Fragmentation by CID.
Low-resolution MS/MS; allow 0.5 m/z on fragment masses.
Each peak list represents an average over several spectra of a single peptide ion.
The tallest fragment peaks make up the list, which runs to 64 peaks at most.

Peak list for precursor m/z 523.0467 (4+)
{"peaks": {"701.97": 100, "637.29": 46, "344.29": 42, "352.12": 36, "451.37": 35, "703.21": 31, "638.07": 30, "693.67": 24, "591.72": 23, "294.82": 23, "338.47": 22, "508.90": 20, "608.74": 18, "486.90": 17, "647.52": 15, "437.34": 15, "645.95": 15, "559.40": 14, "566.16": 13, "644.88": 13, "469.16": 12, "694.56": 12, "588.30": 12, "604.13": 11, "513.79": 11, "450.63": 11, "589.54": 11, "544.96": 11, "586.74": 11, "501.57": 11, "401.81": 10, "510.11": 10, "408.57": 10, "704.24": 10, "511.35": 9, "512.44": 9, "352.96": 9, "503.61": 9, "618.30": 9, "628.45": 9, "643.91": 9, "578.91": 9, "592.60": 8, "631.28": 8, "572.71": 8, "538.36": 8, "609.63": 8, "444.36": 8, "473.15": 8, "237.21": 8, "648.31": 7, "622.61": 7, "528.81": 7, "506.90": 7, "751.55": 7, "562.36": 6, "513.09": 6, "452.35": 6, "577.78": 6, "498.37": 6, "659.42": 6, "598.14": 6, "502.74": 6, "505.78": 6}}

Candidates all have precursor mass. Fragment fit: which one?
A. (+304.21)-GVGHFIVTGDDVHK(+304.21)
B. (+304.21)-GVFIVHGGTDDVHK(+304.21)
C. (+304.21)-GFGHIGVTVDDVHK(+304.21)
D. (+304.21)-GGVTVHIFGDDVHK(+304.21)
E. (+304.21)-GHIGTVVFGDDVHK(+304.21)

(+304.21)-GFGHIGVTVDDVHK(+304.21), option C. Number of matched b and y ions: 10 for A, 12 for B, 20 for C, 10 for D and 9 for E.

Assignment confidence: 0.99
Assignments:
  344.29 y3(2+)
  352.12 b4(2+)
  408.57 b5(2+)
  437.34 b6(2+)
  451.37 y1
  452.35 y1 isotope
  486.90 b7(2+)
  559.40 y7(2+)
  566.16 b3
  577.78 b9-18(2+)
  586.74 b9(2+)
  588.30 y2
  608.74 y8(2+)
  637.29 y9(2+)
  693.67 y10(2+)
  701.97 b11(2+)
  751.55 b12(2+)